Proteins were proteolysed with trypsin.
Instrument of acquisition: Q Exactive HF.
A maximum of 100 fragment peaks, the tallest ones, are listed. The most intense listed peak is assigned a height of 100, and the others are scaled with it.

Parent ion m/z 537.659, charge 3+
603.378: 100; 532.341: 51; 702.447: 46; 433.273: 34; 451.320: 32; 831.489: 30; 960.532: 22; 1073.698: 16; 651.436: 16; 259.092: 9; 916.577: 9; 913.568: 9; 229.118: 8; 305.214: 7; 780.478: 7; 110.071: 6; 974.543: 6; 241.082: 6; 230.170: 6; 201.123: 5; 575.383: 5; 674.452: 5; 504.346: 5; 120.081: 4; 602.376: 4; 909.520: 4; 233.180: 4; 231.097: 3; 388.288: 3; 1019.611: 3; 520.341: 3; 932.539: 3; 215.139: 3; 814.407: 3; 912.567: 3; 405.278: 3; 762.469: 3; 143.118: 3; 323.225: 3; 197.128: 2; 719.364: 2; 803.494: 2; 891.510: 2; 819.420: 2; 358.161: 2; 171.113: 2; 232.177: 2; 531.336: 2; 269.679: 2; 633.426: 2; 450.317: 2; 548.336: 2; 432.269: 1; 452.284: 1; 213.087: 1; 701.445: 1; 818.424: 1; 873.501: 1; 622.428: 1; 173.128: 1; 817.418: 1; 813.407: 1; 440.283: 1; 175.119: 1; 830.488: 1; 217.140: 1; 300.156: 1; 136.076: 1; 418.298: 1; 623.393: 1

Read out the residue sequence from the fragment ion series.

The neutral mass of the precursor (m/z 537.659, 3+) is 1609.955 Da.

The y ladder begins at 19.018 (water plus a proton) and is read from the C-terminus:
y1 451.320: +432.302 = K(+304.21)
y3 651.436: +200.116 = a gap, perhaps L/I + S, or T + V
y4 780.478: +129.042 = E
y5 909.520: +129.042 = E
Step from the final y ion to the whole peptide (MH+): 701.44 = a gap, not read here

The b ladder begins at 1.007 (a proton) and is read from the N-terminus:
b1 433.273: +432.266 = Q with the terminal +304.21
b2 532.341: +99.068 = V
b3 603.378: +71.037 = A
b4 702.447: +99.069 = V
b5 831.489: +129.042 = E
b6 960.532: +129.043 = E
Remaining mass between the last b ion and MH+ - H2O: 632.42 = a gap, not read here

What the steps support is (+304.21)-QVAVEE(200.116 Da)K(+304.21); they leave the rest open.

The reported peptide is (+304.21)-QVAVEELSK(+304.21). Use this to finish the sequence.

200.116 Da is LS, whose residues add up to 200.116.
Calculated mass 1609.954 Da; observed 1609.955 Da.

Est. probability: 99%
Marked peaks: 451.320 y1; 269.679 y2++; 651.436 y3; 780.478 y4; 909.520 y5; 433.273 b1; 532.341 b2; 603.378 b3; 702.447 b4; 831.489 b5; 960.532 b6; 520.341 y2-H2O; 633.426 y3-H2O; 762.469 y4-H2O; 891.510 y5-H2O; 405.278 a1; 504.346 a2; 575.383 a3; 674.452 a4; 803.494 a5; 932.539 a6; 143.118 internal-VA-CO; 171.113 internal-VA; 173.128 internal-LS-CO; 201.123 internal-LS; 229.118 internal-VE; 231.097 internal-EE-CO; 241.082 internal-EE-H2O; 259.092 internal-EE; 300.156 internal-AVE; 358.161 internal-VEE; 305.214 cleaved tag